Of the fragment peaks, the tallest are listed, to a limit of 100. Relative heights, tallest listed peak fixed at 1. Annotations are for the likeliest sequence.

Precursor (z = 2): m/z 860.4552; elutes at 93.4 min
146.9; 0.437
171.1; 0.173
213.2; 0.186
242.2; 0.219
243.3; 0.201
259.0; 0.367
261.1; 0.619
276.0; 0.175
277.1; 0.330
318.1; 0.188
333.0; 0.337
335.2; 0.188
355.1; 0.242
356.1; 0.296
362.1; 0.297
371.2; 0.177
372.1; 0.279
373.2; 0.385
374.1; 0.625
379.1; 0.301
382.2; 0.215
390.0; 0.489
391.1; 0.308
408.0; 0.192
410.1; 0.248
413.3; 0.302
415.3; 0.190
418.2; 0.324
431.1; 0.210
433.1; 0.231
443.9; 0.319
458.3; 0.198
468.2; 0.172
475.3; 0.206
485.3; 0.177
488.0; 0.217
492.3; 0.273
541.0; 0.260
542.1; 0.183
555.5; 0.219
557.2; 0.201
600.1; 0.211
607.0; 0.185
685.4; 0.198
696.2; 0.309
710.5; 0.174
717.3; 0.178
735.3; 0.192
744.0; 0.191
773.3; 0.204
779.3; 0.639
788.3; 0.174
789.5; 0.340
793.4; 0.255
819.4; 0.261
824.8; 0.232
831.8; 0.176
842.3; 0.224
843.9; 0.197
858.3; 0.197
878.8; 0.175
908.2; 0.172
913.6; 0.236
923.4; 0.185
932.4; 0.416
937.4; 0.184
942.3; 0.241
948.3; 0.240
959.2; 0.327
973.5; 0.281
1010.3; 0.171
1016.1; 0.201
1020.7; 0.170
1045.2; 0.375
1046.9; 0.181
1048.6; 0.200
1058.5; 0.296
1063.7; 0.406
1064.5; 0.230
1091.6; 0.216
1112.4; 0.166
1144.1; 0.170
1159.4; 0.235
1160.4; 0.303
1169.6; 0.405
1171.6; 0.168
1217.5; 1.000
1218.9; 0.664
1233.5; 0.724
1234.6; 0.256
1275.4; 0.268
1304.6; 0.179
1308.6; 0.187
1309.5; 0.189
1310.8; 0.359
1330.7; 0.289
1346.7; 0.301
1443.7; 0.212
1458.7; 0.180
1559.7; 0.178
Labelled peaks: 1217.5 y11 | 390.0 b3 | 146.9 y1 | 932.4 y8 | 259.0 b2-18 | 277.1 b2 | 1160.4 y10 | 362.1 a3 | 1330.7 y12 | 372.1 b3-18 | 1443.7 y13 | 717.3 y6 | 788.3 b7
Ranking:
  EM[+15.9949]LLGIDTNLNMVIK | 0.99
Mods: oxidation on M2 | Chemical formula: C74H130N18O24S2 | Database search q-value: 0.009 | Protein match: Arginine deiminase (arcA, D6GTZ4) | Protein positions: 109-123 | Species: Filifactor alocis | Neutral mass: 1718.896 Da | Stretches of unproven order: E1-M2, I6-D7, T8-N9, L10-I14

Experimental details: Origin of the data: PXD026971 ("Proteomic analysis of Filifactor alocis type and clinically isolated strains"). Biological source: Filifactor alocis. Experimental condition: material: cells; medium: fastidious anaerobe agar; time: 3 days; extract: tryptic digest (PreOmics iST). Enzyme: trypsin. Spectra from Orbitrap Fusion, fragmentation method HCD. The fragment scans are low resolution (about ±0.5 m/z).